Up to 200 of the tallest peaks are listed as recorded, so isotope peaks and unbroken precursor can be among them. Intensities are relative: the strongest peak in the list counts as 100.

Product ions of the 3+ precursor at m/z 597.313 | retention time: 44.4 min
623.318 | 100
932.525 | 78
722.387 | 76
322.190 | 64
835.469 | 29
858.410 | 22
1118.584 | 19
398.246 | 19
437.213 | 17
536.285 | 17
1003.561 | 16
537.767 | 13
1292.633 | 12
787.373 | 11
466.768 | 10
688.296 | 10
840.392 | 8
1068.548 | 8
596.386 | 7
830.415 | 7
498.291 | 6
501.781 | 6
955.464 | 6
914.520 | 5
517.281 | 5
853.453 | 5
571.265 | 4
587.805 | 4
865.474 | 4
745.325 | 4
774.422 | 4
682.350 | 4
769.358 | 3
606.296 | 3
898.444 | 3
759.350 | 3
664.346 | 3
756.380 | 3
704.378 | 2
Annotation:
  322.190 y2
  437.213 y3
  466.768 y8++
  498.291 b5
  536.285 y4
  606.296 y5-NH3
  623.318 y5
  704.378 y6-H2O
  722.387 y6
  769.358 b7-H2O
  787.373 b7
  830.415 a8
  835.469 y7
  840.392 b8-H2O
  858.410 b8
  914.520 y8-H2O
  932.525 y8
  955.464 b9
  1003.561 y9
  1068.548 b10
  1118.584 y10
  1292.633 y11
What it could be:
  GILDVC(pam)DAPLVSVDFR	very likely, 90%
Elemental formula: C79H128N20O25S; Matched intensity: 84%; Bonds covered: 10 of 15; Neutral mass: 1788.917 Da; Order taken from the database: G1-V5, F15-R16

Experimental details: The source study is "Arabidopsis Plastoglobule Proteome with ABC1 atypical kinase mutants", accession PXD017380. The sample comes from Arabidopsis thaliana. Proteins were subjected to digestion with trypsin. Analysis was carried out on Q Exactive.